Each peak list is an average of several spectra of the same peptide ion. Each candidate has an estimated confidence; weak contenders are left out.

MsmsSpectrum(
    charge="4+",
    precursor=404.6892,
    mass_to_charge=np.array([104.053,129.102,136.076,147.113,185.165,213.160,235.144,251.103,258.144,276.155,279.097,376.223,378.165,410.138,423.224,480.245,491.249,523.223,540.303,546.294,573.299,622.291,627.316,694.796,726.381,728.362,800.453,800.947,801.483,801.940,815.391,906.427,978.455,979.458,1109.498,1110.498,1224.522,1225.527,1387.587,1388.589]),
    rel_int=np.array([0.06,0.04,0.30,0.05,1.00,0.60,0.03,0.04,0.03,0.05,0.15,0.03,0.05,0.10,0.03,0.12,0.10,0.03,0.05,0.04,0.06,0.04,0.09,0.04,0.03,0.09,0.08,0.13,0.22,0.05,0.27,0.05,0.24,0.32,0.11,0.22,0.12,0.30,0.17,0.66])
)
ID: LVYDM[Oxidation]YSTFGFEK
Confidence: 99%
Not ruled out: nothing close
PTMs: oxidation on M5
Calculated mass: 1614.7276 Da
Intensity explained: 54%
Order taken from the database: L1-V2
Fragment assignments: 185.165 = a2, 213.160 = b2, 136.076 = immonium Y, 815.391 = y7, 978.455 = y8, 279.097 = int(YD), 480.245 = y4, 491.249 = b4, 728.362 = y6, 627.316 = y5, 104.053 = immonium M, 147.113 = y1, 276.155 = y2, 378.165 = int(VYD), 251.103 = int(YS), 129.102 = y1-H2O, 258.144 = y2-H2O, 423.224 = y3, 376.223 = b3

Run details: The sample was prepared from Escherichia coli. Frag. method: HCD.